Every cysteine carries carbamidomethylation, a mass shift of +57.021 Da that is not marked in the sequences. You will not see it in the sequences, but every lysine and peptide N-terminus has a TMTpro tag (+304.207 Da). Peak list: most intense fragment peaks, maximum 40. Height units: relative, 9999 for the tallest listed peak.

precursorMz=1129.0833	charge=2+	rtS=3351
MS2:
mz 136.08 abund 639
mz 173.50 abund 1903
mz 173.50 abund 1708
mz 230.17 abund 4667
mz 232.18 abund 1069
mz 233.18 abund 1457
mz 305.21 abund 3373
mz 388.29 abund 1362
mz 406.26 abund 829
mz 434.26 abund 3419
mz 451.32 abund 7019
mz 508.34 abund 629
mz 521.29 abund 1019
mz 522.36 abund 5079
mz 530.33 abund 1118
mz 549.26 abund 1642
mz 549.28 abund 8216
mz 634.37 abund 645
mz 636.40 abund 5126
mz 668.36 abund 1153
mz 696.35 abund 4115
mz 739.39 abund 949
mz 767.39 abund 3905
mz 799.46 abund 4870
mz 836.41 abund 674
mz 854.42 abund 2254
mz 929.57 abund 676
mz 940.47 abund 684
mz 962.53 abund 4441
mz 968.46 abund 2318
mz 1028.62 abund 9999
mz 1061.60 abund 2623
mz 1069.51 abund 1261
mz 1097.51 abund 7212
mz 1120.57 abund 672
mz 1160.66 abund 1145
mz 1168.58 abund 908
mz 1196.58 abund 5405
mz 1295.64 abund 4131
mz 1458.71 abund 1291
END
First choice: EDFASNEVVYYNAK (confidence 99%)
PTMs: only the fixed ones
Monoisotopic mass: 2256.1560 Da
Precursor mass error: -1.7 ppm
Share of listed intensity explained: 76%
Organism: Rattus norvegicus
Assignments: immonium Y = 136.08; whole tag = 305.21; a1 = 406.26; b1 = 434.26; y1 = 451.32; a2 = 521.29; y2 = 522.36; b2 = 549.28; y3 = 636.40; a3 = 668.36; b3 = 696.35; a4 = 739.39; b4 = 767.39; y4 = 799.46; b5-H2O = 836.41; b5 = 854.42; a6 = 940.47; y5 = 962.53; b6 = 968.46; y6 = 1061.60; a7 = 1069.51; b7 = 1097.51; p-NH3++ = 1120.57; y7 = 1160.66; a8 = 1168.58; b8 = 1196.58; b9 = 1295.64; b10 = 1458.71

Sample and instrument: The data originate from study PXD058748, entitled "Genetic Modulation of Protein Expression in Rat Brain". The sample is from Rattus norvegicus. Sample conditions: material: whole brain. The enzyme used for digestion was trypsin. The measurements used Orbitrap Fusion as the mass spectrometer and HCD for fragmentation.